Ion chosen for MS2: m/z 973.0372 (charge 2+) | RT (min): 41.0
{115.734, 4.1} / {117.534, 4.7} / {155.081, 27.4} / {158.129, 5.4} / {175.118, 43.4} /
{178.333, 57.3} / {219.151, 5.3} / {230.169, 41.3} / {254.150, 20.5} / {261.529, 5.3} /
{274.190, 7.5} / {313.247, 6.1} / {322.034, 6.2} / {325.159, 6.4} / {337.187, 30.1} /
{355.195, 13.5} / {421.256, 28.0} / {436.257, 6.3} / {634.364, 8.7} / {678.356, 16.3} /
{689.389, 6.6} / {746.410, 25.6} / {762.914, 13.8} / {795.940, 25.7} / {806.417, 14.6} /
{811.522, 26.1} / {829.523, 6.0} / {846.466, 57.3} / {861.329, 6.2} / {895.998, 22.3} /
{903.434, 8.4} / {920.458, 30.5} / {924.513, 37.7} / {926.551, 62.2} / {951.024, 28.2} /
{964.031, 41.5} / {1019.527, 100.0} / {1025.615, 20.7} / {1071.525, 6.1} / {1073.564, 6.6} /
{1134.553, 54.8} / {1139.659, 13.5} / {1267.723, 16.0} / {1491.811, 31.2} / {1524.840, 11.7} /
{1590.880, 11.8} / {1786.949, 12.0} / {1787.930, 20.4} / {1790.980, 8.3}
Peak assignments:
mz,ion
175.118,y1
274.190,y2
421.256,y3
678.356,y5
806.417,y6
920.458,y7
1019.527,y8
1134.553,y9
1491.811,y10
746.410,y10 2+
1590.880,y11
795.940,y11 2+
846.466,y12 2+
1790.980,y13
895.998,y13 2+
924.513,y14 2+
155.081,b2
254.150,b3
355.195,b4
811.522,b6
926.551,b7
1025.615,b8
1139.659,b9
1267.723,b10
634.364,b10 2+
762.914,b12 2+
903.434,y7-NH3
337.187,b4-H2O
436.257,b5-H2O
689.389,b11-H2O 2+
964.031,precursor-H2O 2+
230.169,intact tag
Top candidate: PGVTVK(tmt)DVNQQEFVR, 99%
Mods: a TMT 6/10/11-plex tag on K6
Error: -1.7 ppm
Matched intensity: 82%
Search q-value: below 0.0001
Neutral mass: 1944.060 Da
Order not shown by the fragments: Q11-E12

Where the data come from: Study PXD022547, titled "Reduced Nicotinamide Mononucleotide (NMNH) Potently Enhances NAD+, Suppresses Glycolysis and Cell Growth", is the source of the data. organism=Homo sapiens. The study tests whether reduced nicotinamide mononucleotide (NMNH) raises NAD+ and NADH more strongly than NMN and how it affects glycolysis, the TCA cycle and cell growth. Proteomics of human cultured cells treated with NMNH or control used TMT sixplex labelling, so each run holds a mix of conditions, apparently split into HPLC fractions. Sample details: material: cultured cells. enzyme=trypsin. Instrument: Orbitrap Fusion Lumos, HCD.